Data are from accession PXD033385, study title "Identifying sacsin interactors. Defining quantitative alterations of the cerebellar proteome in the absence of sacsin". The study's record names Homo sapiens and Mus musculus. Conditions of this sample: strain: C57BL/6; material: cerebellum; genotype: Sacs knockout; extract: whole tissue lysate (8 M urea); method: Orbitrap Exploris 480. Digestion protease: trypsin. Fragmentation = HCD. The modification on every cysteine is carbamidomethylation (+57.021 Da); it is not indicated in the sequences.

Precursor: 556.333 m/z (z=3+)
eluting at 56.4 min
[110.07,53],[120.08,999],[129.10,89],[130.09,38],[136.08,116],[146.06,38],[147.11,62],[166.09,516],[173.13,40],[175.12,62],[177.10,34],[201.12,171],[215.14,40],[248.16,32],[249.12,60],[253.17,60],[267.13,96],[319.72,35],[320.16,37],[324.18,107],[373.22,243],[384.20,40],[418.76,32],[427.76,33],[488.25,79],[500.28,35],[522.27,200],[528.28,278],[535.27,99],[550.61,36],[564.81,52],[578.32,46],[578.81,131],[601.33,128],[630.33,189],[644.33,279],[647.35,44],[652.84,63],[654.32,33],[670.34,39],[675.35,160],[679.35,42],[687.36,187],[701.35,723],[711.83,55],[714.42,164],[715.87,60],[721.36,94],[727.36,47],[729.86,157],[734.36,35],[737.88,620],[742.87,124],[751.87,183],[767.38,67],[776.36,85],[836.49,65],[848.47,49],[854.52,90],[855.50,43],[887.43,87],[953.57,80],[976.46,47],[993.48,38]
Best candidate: LSRVPLSTVLLDPTR [90%]
Mods: none | Molecular formula: C74H131N21O22 | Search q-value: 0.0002 | Precursor neutral mass: 1665.977 Da
Annotated peaks: 173.13 = a2 | 175.12 = y1 | 201.12 = b2 | 373.22 = y3 | 418.76 = b8-H2O(2+) | 427.76 = b8(2+) | 488.25 = y4 | 601.33 = y5 | 714.42 = y6 | 836.49 = b8-H2O | 854.52 = b8 | 953.57 = b9